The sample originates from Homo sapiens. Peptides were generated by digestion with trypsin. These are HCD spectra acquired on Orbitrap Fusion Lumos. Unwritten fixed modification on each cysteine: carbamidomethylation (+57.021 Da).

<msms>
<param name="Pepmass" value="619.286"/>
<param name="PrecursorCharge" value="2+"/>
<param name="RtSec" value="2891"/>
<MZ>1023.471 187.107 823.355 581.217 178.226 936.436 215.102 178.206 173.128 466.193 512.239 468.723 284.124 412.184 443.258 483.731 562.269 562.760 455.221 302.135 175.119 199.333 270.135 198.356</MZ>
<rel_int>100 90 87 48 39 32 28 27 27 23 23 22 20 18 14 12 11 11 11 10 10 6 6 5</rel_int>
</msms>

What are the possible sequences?
DVSLK[GG]DCMR (high)

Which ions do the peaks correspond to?
175.119 y1
187.107 a2
215.102 b2
284.124 b3-18
302.135 b3
412.184 y5(2+)
443.258 int SLK[GG]
466.193 y3
468.723 y6(2+)
512.239 y7(2+)
581.217 y4
823.355 y5
936.436 y6
1023.471 y7